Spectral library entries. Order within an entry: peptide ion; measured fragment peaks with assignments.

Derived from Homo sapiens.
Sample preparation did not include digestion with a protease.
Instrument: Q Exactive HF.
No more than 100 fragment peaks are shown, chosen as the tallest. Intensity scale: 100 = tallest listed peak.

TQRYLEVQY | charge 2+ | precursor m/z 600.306
84.045	10	imm(E-H2O)
86.097	11	imm(L/I)
101.072	14	imm(Q)
102.056	3	imm(E)
104.053	5	?
105.067	2	?
110.072	9	?
119.082	1	?
129.103	1	?
136.076	12	imm(Y)
150.059	2	?
165.055	6	?
171.114	2	?
182.081	15	y1
186.088	2	?
200.103	5	?
200.112	2	?
201.124	2	?
203.086	2	?
209.001	3	?
211.108	2	?
216.098	5	?
228.135	9	internal VQ
239.155	2	?
243.135	2	internal LE
247.108	4	?
249.161	2	?
260.107	6	?
261.091	6	?
278.118	3	?
292.129	17	y2-H2O
293.114	16	y2-NH3
302.955	2	?
310.140	4	y2
316.187	14	?
319.142	3	?
332.129	2	?
360.713	4	?
386.216	3	b3
390.714	1	?
397.210	4	?
406.725	3	?
420.187	2	?
420.723	1	?
422.736	1	?
447.753	1	?
453.258	4	?
459.220	1	?
488.250	4	?
494.259	1	?
511.265	1	?
526.280	1	?
534.785	1	?
549.280	4	b4
592.796	1	?
633.373	15	?
662.363	12	b5
670.332	1	?
677.326	1	?
692.422	1	?
698.401	2	?
703.379	5	?
720.417	14	?
763.411	8	a6
772.399	1	?
773.394	2	b6-H2O
774.380	1	b6-NH3
783.414	2	?
790.422	1	?
791.405	100	b6
812.443	2	?
823.461	5	?
840.437	3	?
851.458	25	?
862.478	14	a7
866.450	3	?
872.469	2	b7-H2O
884.469	2	?
890.474	45	b7
894.495	7	?
922.495	21	?
970.500	1	y7
987.510	2	?
990.538	6	a8
1018.533	13	b8
Confidence: confident

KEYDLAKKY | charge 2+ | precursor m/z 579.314
84.045	5	imm(E-H2O)
84.081	65	imm(K-NH3)
86.097	9	imm(L/I)
86.809	1	?
101.108	3	a1
102.055	6	imm(E)
110.072	1	?
115.087	1	?
129.102	100	?
136.076	12	imm(Y)
143.082	1	?
147.113	2	?
157.134	1	?
165.055	2	?
182.081	6	y1
185.129	2	?
195.076	3	?
200.139	8	?
201.124	1	?
209.092	1	?
213.087	4	?
213.123	3	?
226.118	8	?
228.134	1	?
231.098	11	?
240.134	7	b2-H2O
241.082	8	?
241.118	2	b2-NH3
243.145	7	?
257.197	7	?
258.145	4	b2
259.092	5	?
279.098	3	?
284.124	3	?
293.150	4	y2-NH3
300.155	1	internal DLA
310.176	15	y2
312.119	16	?
330.130	1	?
339.202	2	?
351.114	1	?
355.161	1	?
383.155	6	?
390.129	3	internal EYD-H2O
392.181	7	internal YDL
403.196	1	b3-H2O
404.094	3	?
408.140	3	internal EYD
421.207	3	b3
438.268	5	y3
463.219	6	internal YDLA
465.159	1	?
479.773	1	b8-H2O²⁺
490.228	1	?
497.782	2	?
509.309	1	y4
519.209	3	b4-NH3
532.189	5	?
534.320	1	?
536.237	4	b4
570.308	1	parent-H2O²⁺
570.803	4	parent-NH3²⁺
621.323	1	a5
622.394	3	y5
646.232	7	?
649.323	1	b5
675.335	1	?
692.358	2	a6
719.410	5	y6-H2O
720.357	8	b6
737.416	4	y6
759.320	6	?
807.402	1	?
830.352	1	?
830.431	2	b7-H2O
848.453	15	b7
866.464	2	?
900.478	11	y7
901.395	3	?
959.522	5	b8-NH3
976.544	8	b8
986.755	1	?
1012.504	1	y8-NH3
1029.523	10	y8
1157.619	22	parent
Confidence: confident

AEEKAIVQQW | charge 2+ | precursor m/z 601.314
84.045	17	imm(E-H2O)
84.081	27	imm(K-NH3)
86.097	19	imm(L/I)
87.003	1	?
101.071	23	imm(Q)
101.107	1	imm(K)
102.055	6	imm(E)
104.053	17	?
120.081	2	?
129.066	4	?
129.102	100	?
132.080	2	?
146.092	3	?
147.076	1	?
147.112	3	?
155.081	4	?
157.108	2	?
157.133	2	?
159.091	15	imm(W)
172.057	1	?
173.092	15	a2
185.128	2	?
186.960	1	?
187.086	1	y1-H2O
188.070	50	?
200.877	1	?
201.086	14	b2
205.097	30	y1
228.134	7	?
229.154	7	?
239.113	5	?
240.097	2	?
240.134	6	?
241.081	1	?
246.181	22	?
257.124	2	?
258.144	5	?
259.122	6	?
260.142	15	?
270.123	3	?
298.119	2	?
309.896	1	?
315.144	27	y2-H2O
316.128	29	y2-NH3
330.129	6	b3
333.154	6	y2
356.191	2	internal VQQ
357.180	2	?
369.176	2	?
371.212	1	b7²⁺
377.220	2	?
381.155	2	?
412.292	2	internal KAIV
420.556	1	?
427.160	7	?
442.264	2	internal EKAI
442.961	1	?
443.204	5	y3-H2O
444.185	2	y3-NH3
456.255	2	?
458.223	3	b4
511.251	9	b5-H2O
529.262	18	b5
541.334	2	?
569.258	2	?
597.324	2	?
628.332	7	?
642.343	22	b6
656.334	6	y5-NH3
669.389	2	?
696.326	2	?
713.356	39	?
713.421	3	a7
724.402	2	?
741.414	24	b7
752.392	2	?
798.444	40	?
809.414	3	?
826.440	60	?
852.448	2	b8-NH3
869.471	3	b8
896.447	2	?
929.484	75	?
957.480	90	?
974.506	4	?
1103.585	12	?
1202.654	47	?
Confidence: confident

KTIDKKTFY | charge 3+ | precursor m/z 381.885
84.045	4	?
84.082	100	imm(K-NH3)
85.066	2	?
86.097	63	imm(L/I)
101.072	2	?
110.072	2	?
119.050	1	?
120.081	19	imm(F)
123.045	2	?
129.103	27	?
130.087	2	?
132.102	3	?
136.076	57	imm(Y)
147.045	1	?
155.118	1	?
165.055	32	?
166.087	3	?
173.129	65	?
175.072	3	?
175.120	2	?
182.082	70	y1
183.114	2	?
185.129	3	?
187.144	21	?
197.129	3	?
200.140	8	?
201.124	77	?
209.110	3	?
213.124	4	b2-NH3
215.140	3	?
221.129	5	?
223.109	2	?
226.119	3	?
230.150	2	b2
241.107	5	?
241.144	3	?
244.166	3	?
249.124	3	?
251.104	3	?
257.198	2	?
261.644	2	?
265.119	2	?
269.114	89	?
312.181	3	?
320.696	1	?
329.151	3	y2
344.201	1	?
361.209	2	?
364.189	4	?
372.226	3	internal DKK
377.219	1	internal KTF
387.219	3	?
418.223	1	?
425.263	3	?
441.237	3	b4-NH3
455.262	1	?
458.260	2	b4
459.281	2	?
470.281	1	?
477.320	1	?
482.287	1	?
487.251	6	?
497.319	8	?
505.316	3	internal KKTF
521.289	4	?
530.284	3	?
538.347	10	?
558.295	5	y4
586.356	3	b5
592.354	1	?
602.333	1	?
620.342	6	?
661.419	1	?
669.363	6	y5-NH3
686.388	6	y5
688.406	1	?
726.327	5	?
733.425	4	?
744.339	17	?
801.415	11	y6
806.476	7	?
816.465	6	?
834.474	8	?
914.509	5	y7
917.546	8	?
924.521	2	?
934.581	2	?
945.542	7	b8-NH3
969.541	7	?
1015.549	18	y8
1035.585	9	?
1045.594	6	?
1080.609	12	?
1126.618	10	?
Confidence: confident

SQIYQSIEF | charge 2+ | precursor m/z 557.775
84.045	14	imm(E-H2O)
86.097	100	imm(L/I)
98.732	2	?
101.072	12	imm(Q)
102.056	19	imm(E)
105.066	4	?
110.072	3	?
120.081	66	imm(F)
123.062	2	?
129.066	3	?
129.103	10	?
131.069	3	?
132.102	19	?
132.786	2	?
134.855	2	?
136.076	25	imm(Y)
157.097	2	?
157.134	3	?
159.077	3	?
159.092	4	?
166.079	4	?
166.087	67	y1
173.129	10	internal SI-CO
181.061	4	?
182.082	3	?
185.093	2	?
185.129	2	?
185.165	9	?
187.145	9	?
197.128	3	?
198.088	3	b2-H2O
199.072	2	b2-NH3
199.181	2	?
201.124	9	internal SI
203.139	4	?
213.160	35	?
215.139	16	internal IE-CO
216.099	43	b2
229.119	2	?
231.113	19	?
232.763	2	?
233.150	12	?
233.165	12	?
236.762	2	?
242.150	4	internal QI
243.135	10	internal IE
249.162	2	?
259.123	9	?
260.198	2	?
261.160	10	?
266.151	2	?
277.119	61	y2-H2O
284.139	2	?
292.129	4	internal YQ
295.130	8	y2
296.199	2	?
311.170	3	b3-H2O
326.244	11	?
328.224	4	?
329.183	22	b3
330.166	4	internal SIE
330.286	2	?
331.588	3	?
345.166	3	?
346.234	3	?
361.152	4	?
398.206	4	?
405.214	5	internal QIY
427.293	10	?
464.252	3	a4
474.234	4	b4-H2O
492.245	9	b4
540.377	5	?
541.300	4	?
549.245	5	?
574.307	3	?
620.304	3	b5
689.324	6	b6-H2O
707.339	5	b6
816.455	3	?
876.388	3	?
885.422	5	?
955.970	4	?
989.113	4	?
1040.565	5	?
Confidence: confident